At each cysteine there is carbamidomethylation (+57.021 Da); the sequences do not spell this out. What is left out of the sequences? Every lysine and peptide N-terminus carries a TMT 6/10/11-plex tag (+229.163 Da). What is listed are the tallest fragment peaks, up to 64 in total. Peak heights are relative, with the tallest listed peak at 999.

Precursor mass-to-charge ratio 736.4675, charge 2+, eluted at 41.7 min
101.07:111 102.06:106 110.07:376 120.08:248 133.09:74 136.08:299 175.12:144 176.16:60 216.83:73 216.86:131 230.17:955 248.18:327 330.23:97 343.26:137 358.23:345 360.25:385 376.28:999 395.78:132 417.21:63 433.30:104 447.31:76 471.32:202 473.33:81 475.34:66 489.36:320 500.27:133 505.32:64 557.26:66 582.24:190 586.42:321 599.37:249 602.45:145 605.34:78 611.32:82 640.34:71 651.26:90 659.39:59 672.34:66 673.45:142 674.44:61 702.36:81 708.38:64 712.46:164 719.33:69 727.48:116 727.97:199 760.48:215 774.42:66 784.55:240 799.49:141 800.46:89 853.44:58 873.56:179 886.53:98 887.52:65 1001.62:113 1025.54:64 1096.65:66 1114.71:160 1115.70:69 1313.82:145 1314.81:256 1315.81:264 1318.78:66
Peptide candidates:
1. QLQLSSPLK (confidence 0.99)
PTMs: only the fixed ones
Formula: C61[13C]8H120N14[15N]2O18
Precursor mass error: +2.0 ppm
Backbone bonds with an ion: 8 of 8
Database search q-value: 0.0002
Precursor neutral mass: 1470.920 Da
Order not fixed by the main ion series: none
Assignments: imm Q (101.07); intact tag (230.17); a1 (330.23); b1 (358.23); y1 (376.28); b2 (471.32); y2 (489.36); y3 (586.42); b3 (599.37); y4 (673.45); b4 (712.46); y5 (760.48); b5 (799.49); y6 (873.56); b6 (886.53); y7 (1001.62); b8 (1096.65); y8 (1114.71)

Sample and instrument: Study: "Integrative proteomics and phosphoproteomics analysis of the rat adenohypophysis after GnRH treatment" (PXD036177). This sample is of Rattus norvegicus origin. Conditions of this sample: material: adenohypophysis; multiplexed conditions: negative control and GnRH (gonadorelin) treated. Enzymatic digestion was performed using trypsin. MS instrument: Q Exactive HF | fragmentation: HCD.